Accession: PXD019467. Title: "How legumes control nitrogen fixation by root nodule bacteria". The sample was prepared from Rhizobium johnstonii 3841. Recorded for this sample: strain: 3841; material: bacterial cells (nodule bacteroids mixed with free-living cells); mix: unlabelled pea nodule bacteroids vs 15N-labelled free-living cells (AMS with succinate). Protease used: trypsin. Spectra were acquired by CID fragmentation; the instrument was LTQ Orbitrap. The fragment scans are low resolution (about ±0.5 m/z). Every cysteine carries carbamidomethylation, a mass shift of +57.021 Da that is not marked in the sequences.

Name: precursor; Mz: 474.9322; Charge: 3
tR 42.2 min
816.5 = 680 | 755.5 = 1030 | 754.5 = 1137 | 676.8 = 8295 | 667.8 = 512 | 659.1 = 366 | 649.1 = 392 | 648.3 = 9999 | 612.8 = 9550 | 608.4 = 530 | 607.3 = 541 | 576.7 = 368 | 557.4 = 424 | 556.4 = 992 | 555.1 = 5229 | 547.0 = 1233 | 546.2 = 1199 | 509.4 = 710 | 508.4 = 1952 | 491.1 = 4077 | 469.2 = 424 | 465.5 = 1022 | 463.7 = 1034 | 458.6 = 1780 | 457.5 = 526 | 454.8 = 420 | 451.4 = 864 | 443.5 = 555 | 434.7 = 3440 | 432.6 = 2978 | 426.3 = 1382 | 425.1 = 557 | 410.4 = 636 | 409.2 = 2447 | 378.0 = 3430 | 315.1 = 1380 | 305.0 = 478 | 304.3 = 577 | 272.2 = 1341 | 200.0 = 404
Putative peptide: AGADQLLFVVHPR (firm, 99%)
PTMs: none; Error: -2.2 ppm; Bonds covered: 11 of 12; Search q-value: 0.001; Stretches of unproven order: P12-R13
What each peak is:
mz,ion
200.0,b3
272.2,y2
304.3,y5++
315.1,b4
378.0,y6++
409.2,y3
410.4,y3 13C
432.6,y11+++
434.7,y7++
451.4,y12+++
458.6,b9++
469.2,prec-H2O+++
491.1,y8++
508.4,y4
509.4,y4 13C
555.1,y9++
607.3,y5
612.8,y10++
648.3,y11++
676.8,y12++
754.5,y6
816.5,b8